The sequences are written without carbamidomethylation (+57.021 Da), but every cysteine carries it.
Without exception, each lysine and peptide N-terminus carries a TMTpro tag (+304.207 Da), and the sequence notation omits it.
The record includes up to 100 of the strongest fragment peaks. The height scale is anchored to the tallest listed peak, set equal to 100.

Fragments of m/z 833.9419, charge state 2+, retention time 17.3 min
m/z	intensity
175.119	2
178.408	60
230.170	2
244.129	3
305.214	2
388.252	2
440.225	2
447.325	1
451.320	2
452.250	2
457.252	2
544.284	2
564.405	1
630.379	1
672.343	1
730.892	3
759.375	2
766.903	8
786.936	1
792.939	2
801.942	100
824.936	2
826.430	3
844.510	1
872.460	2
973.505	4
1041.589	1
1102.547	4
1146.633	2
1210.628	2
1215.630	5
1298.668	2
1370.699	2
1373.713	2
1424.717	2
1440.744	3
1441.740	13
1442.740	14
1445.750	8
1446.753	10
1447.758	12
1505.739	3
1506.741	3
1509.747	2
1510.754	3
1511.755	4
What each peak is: 175.12 y1 +R, 457.25 y4 +PQG, 544.28 y5 +S, 672.34 y6 +Q, 759.38 y7 +S, 872.46 y8 +L, 973.51 y9 +T, 1102.55 y10 +E, 1215.63 y11 +L, 452.25 b1 +M[Oxidation], 1210.63 b8, 440.23 y4-NH3, 630.38 b3-CH4SO, 844.51 b5-CH4SO, 1146.63 b8-CH4SO, 801.94 p-CH4SO++, 824.94 p-H2O++, 305.21 intact tag
Ranking:
  M[Oxidation]LETLSQSPQGR | 90%
PTMs: oxidation on M1
Precursor mass error: +0.7 ppm
Bonds covered: 9 of 11
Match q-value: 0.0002
Neutral mass: 1665.869 Da
Cleavage: one end was not made by the enzyme
Order not shown by the fragments: P9-G11

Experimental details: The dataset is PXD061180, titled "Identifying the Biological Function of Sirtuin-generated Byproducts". The biological source of the sample is Homo sapiens. Experimental condition: strain: HCT116; material: cell lysate; extract: soluble fraction after 48-58 °C heat gradient; multiplexed treatments: water control, O-acetyl-ADP-ribose, ADP-ribose, nicotinamide, NAD, AMP (1 mM each). Enzyme used for proteolysis: trypsin. These are HCD spectra acquired on Orbitrap Fusion Lumos.